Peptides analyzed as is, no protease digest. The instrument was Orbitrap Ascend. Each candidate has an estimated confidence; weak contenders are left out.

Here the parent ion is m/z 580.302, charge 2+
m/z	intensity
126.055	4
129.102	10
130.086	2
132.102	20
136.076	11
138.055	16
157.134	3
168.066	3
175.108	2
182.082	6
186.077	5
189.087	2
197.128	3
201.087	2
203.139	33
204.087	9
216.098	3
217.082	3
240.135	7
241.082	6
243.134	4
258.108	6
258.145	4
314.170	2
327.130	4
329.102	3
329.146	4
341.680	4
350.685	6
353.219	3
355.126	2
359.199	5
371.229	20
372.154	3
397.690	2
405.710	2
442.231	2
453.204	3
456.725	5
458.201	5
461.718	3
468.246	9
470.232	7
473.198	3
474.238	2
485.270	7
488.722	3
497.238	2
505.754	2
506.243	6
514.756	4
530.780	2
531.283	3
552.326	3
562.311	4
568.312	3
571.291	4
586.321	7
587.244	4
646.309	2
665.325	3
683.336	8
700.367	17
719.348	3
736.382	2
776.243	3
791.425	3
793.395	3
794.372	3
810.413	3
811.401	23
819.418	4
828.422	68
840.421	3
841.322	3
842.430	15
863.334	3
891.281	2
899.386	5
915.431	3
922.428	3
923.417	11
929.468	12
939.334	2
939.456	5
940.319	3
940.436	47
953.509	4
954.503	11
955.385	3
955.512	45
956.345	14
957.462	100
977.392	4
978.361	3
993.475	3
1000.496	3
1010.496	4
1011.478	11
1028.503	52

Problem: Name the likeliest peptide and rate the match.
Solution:
1) KEINTNQEAL | near certain, 99%

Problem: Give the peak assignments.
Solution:
  132.102 y1
  201.087 internal EA
  203.139 y2
  216.098 internal NT
  240.135 b2-H2O
  243.134 internal EI
  258.108 internal QE
  258.145 b2
  314.170 y3-H2O
  329.146 internal QEA
  341.680 b6-H2O++
  350.685 b6++
  353.219 b3-H2O
  371.229 b3
  372.154 internal NQE
  405.710 b7-H2O++
  442.231 y4-H2O
  458.201 internal NTNQ
  468.246 b4-NH3
  470.232 b8-H2O++
  473.198 internal TNQE
  485.270 b4
  505.754 b9-H2O++
  506.243 b9-NH3++
  514.756 b9++
  568.312 b5-H2O
  571.291 parent-H2O++
  586.321 b5
  683.336 b6-NH3
  700.367 b6
  810.413 b7-H2O
  811.401 b7-NH3
  828.422 b7
  929.468 a8
  939.456 b8-H2O
  940.436 b8-NH3
  957.462 b8
  1010.496 b9-H2O
  1011.478 b9-NH3
  1028.503 b9

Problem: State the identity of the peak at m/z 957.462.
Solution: The identity of the m/z 957.462 peak is b8: the first 8 residues (KEINTNQE), charge 1+.

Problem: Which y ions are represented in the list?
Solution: y1 and y2.

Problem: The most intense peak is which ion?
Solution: m/z 957.462 is b8: the first 8 residues (KEINTNQE), charge 1+.